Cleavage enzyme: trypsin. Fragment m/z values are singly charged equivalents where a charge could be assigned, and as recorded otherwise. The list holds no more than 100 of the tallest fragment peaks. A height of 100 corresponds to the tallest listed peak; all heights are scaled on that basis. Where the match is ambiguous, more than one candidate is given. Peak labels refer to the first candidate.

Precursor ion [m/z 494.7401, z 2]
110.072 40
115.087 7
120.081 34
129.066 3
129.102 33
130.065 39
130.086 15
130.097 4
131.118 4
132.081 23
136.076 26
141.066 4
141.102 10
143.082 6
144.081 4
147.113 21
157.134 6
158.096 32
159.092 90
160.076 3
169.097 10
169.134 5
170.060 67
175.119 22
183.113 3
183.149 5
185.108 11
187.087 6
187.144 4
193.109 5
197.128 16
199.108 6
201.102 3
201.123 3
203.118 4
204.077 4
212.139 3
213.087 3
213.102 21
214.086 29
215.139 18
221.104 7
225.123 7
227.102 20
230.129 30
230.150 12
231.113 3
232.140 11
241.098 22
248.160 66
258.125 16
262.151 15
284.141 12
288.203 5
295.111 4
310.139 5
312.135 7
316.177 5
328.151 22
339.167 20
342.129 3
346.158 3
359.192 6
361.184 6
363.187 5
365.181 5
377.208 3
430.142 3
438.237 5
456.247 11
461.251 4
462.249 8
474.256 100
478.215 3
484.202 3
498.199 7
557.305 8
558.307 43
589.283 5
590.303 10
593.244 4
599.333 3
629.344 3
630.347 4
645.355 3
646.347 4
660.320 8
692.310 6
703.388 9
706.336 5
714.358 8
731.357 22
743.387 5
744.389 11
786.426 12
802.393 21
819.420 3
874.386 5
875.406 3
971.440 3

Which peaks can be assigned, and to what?
147.113 is y1; 248.160 is y2; 474.256 is y4; 589.283 is y5; 660.320 is y6; 731.357 is y7; 802.393 is y8; 258.125 is b2; 129.102 is y1-H2O; 130.086 is y1-NH3; 230.150 is y2-H2O; 359.192 is y3-H2O; 456.247 is y4-H2O; 230.129 is a2; 310.139 is internal PET-H2O; 328.151 is internal PET; 342.129 is internal DPE; 159.092 is W immonium

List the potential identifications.
  WAAADPETK | 99%

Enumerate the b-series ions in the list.
b2.

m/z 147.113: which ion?
That peak, m/z 147.113, is y1: the last residue (K), charge 1+.

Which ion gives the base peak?
What appears at m/z 474.256 is y4, namely the last 4 residues (PETK), charge 1+.

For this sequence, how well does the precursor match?
The theoretical m/z is 494.7404, which gives an error of -0.5 ppm.